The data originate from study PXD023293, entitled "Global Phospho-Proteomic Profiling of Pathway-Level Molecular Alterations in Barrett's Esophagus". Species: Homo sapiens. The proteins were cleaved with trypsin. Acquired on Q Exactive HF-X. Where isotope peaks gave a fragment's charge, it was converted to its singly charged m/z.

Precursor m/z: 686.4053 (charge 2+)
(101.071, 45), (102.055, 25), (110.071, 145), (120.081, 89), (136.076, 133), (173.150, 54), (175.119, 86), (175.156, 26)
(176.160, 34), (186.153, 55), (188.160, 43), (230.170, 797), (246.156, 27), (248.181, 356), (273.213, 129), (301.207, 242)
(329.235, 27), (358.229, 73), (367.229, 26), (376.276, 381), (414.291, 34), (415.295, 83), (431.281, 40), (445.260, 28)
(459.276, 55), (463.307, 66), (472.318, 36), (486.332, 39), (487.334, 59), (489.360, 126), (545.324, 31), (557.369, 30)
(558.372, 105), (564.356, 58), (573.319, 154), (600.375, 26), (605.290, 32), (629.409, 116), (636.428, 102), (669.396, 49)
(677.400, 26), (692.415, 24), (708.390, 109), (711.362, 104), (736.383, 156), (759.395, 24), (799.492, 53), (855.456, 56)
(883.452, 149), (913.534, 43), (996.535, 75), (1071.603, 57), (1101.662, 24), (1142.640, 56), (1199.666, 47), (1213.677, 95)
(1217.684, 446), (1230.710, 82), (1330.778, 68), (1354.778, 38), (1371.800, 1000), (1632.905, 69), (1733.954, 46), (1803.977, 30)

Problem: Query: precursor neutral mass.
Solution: 1370.796 Da, where the mass equals 2 times (m/z − 1.00728).

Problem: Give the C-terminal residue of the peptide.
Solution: It is lysine (K).

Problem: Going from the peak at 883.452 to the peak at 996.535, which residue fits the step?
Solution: They sit 113.083 apart, and that matches leucine or isoleucine (L/I) (residue mass 113.084).

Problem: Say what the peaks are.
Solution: 376.28: y1; 489.36: y2; 636.43: y3; 799.49: y4; 913.53: y5; 1071.60: y7; 301.21: b1; 358.23: b2; 459.28: b3; 573.32: b4; 736.38: b5; 883.45: b6; 996.54: b7; 273.21: a1; 431.28: a3; 545.32: a4; 708.39: a5; 855.46: a6; 677.40: parent-H2O^2+; 1371.80: parent; 120.08: imm F; 136.08: imm Y; 230.17: whole tag

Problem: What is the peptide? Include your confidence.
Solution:
#1 [+229.1629]-AGTNYFIK[+229.1629] [secure, 99%]